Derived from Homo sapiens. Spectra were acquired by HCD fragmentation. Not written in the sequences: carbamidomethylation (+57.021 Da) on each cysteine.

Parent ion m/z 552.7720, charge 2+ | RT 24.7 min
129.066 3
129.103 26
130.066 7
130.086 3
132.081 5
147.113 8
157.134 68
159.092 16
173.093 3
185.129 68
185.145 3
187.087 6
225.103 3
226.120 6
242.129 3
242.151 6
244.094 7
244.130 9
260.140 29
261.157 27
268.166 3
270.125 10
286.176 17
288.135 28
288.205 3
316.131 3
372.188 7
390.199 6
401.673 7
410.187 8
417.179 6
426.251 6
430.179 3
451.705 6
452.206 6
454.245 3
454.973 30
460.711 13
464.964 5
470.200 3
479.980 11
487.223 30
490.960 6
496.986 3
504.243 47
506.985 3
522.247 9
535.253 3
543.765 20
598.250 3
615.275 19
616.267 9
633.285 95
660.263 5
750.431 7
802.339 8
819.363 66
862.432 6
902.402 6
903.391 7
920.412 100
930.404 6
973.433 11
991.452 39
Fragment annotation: 129.103 [y1-H2O] | 130.086 [y1-NH3] | 147.113 [y1] | 157.134 [a2] | 159.092 [immonium W] | 173.093 [internal AT] | 185.129 [b2] | 244.094 [internal EN] | 244.130 [y2-NH3] | 260.140 [internal TW-CO] | 261.157 [y2] | 268.166 [b3-H2O] | 270.125 [internal TW-H2O] | 286.176 [b3] | 288.135 [internal TW] | 316.131 [internal WE] | 372.188 [y3-H2O] | 390.199 [y3] | 401.673 [y6-NH3²⁺] | 410.187 [y6²⁺] | 417.179 [internal TWE] | 451.705 [y7-H2O²⁺] | 452.206 [y7-H2O²⁺ isotope] | 454.245 [b4-H2O] | 460.711 [y7²⁺] | 504.243 [y4] | 543.765 [prec-H2O²⁺] | 615.275 [y5-H2O] | 633.285 [y5] | 802.339 [y6-NH3] | 819.363 [y6] | 902.402 [y7-H2O] | 903.391 [y7-NH3] | 920.412 [y7] | 973.433 [y8-H2O] | 991.452 [y8]
Ranked matches:
1. LATWENENK | secure, 99%
PTMs: none
Molecular formula: C48H73N13O17
Calculated monoisotopic mass: 1103.5247 Da
Protein: Cellular retinoic acid-binding protein 1 (CRABP1, P29762)
Residues: 85-93
Taxon: Homo sapiens
Precursor neutral mass: 1103.529 Da